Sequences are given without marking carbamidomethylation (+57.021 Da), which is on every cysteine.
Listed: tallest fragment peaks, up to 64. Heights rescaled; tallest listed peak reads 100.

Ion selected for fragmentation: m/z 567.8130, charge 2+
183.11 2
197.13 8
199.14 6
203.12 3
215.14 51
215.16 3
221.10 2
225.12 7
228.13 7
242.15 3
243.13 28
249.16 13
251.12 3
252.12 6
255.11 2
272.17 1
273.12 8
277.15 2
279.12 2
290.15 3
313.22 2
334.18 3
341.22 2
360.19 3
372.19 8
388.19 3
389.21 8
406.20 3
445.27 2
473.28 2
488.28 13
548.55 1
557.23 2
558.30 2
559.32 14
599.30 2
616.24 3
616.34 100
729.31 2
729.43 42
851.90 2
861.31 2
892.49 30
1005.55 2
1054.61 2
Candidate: ELYLGAVVDR
Est. probability: 0.99
Other possibilities: -
Molecular formula: C51H83N13O16; Precursor mass error: +3.0 ppm; Share of listed intensity explained: 85%; Cleavages seen: 7 of 9; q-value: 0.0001
Fragment matches:
ion	m/z
int. VV	199.14
a2	215.14
b2-H2O	225.12
int. GAV	228.13
int. LGA	242.15
b2	243.13
int. LY-CO	249.16
y2-NH3	273.12
int. LY	277.15
y2	290.15
int. YLG	334.18
y3-NH3	372.19
b3-H2O	388.19
y3	389.21
b3	406.20
y4	488.28
b5-H2O	558.30
y5	559.32
y6	616.34
y7	729.43
y8	892.49

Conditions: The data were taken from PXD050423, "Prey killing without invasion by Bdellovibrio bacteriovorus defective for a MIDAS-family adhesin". Proteomics of empty E. coli prey bdelloplasts left after predation by a Bdellovibrio bacteriovorus mutant lacking the MIDAS adhesin gene bd0875. The aim was to show that predator proteins secreted during failed invasion remain in the dead prey. A single enriched sample was analysed. Recorded for this sample: organism: Escherichia coli prey with Bdellovibrio bacteriovorus predator; strain: B. bacteriovorus HD100 Δbd0875 on E. coli S17-1; material: empty bdelloplasts enriched by Percoll gradient; genotype: predator deletion of bd0875 (MIDAS adhesin). Protease: trypsin. Instrument: Q Exactive; fragmentation: HCD.